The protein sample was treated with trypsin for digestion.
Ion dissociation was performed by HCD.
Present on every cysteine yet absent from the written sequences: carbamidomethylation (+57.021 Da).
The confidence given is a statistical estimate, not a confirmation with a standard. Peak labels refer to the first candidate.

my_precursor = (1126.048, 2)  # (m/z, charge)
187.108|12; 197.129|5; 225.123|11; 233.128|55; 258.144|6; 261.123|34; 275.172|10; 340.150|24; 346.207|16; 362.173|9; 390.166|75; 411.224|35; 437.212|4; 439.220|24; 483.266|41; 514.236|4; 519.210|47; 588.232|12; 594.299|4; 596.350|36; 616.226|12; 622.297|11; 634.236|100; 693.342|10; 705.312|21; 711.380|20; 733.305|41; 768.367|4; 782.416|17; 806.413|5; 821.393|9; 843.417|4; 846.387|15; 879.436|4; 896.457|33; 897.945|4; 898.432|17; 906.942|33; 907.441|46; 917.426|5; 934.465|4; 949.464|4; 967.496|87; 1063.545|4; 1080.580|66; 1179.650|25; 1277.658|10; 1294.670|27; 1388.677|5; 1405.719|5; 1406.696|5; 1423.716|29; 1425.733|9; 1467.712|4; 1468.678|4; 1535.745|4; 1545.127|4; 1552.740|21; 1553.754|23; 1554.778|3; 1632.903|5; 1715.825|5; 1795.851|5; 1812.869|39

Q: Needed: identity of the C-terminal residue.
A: K (lysine).

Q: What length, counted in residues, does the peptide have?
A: Residues: 20.

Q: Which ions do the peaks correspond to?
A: 275.172: y2 | 346.207: y3 | 483.266: y4 | 596.350: y5 | 711.380: y6 | 782.416: y7 | 896.457: y8 | 967.496: y9 | 1080.580: y10 | 1179.650: y11 | 1294.670: y12 | 1423.716: y13 | 1715.825: y15 | 1812.869: y16 | 906.942: y16++ | 225.123: b2 | 340.150: b3 | 439.220: b4 | 258.144: y2-NH3 | 879.436: y8-NH3 | 1063.545: y10-NH3 | 1277.658: y12-NH3 | 1405.719: y13-H2O | 1406.696: y13-NH3 | 1535.745: y14-NH3 | 768.367: y14-NH3++ | 1795.851: y16-NH3 | 897.945: y16-H2O++ | 898.432: y16-NH3++ | 197.129: a2 | 411.224: a4 | 233.128: int(PY-CO) | 261.123: int(PY) | 390.166: int(PYE) | 437.212: int(ADIH) | 519.210: int(PYEE) | 634.236: int(PYEED) | 733.305: int(PYEEDV) | 907.441: y16++ M+1

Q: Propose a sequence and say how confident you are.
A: [Gln->pyro-Glu]-QLDVPYEEDVIANADIHAQK, probability 99%

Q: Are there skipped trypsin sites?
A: None.

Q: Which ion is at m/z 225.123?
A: The peak at m/z 225.123 is the ion b2, which here means the first 2 residues (QL), charge 1+.

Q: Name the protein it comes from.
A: cytochrome-c oxidase (fixN, Q6MK05, Bdellovibrio bacteriovorus), residues 647 to 666.

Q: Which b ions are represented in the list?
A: b2, b3 and b4.